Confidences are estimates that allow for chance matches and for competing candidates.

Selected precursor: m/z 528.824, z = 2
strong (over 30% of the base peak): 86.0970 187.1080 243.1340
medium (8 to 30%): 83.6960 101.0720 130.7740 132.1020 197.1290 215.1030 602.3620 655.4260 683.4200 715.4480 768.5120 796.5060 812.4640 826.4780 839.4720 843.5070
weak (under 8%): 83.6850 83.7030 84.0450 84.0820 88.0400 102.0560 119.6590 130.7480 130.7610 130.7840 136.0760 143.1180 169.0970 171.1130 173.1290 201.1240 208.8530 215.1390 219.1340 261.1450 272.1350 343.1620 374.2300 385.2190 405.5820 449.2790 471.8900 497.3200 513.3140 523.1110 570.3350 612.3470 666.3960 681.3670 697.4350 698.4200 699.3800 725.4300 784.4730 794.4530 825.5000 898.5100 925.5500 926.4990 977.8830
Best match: DRIKGIIEL, probability 99%
Modifications: none | Formula: C47H85N13O14 | Cleavages seen: 7 of 8 | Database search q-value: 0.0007 | Source protein: Ubiquitin carboxyl-terminal hydrolase 24 (USP24, Q9UPU5) | Residues: 457-465
Ion assignments: immonium E-H2O = 84.05; immonium K-NH3 = 84.08; immonium L/I = 86.10; a1 = 88.04; immonium E = 102.06; y1 = 132.10; internal GI-CO = 143.12; internal GI = 171.11; y2-H2O = 243.13; y2 = 261.15; b2 = 272.14; y3 = 374.23; b3 = 385.22; b4 = 513.31; b5 = 570.34; a6 = 655.43; b6-NH3 = 666.40; b6 = 683.42; a7 = 768.51; b7 = 796.51; b8 = 925.55

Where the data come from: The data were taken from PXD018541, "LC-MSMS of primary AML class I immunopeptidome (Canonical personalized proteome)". The specimen is from Homo sapiens. The sample: material: leukemic blasts; clinical group: acute myeloid leukemia; extract: MHC class I peptides. Undigested sample; no protease applied. Instrument used: Q Exactive HF.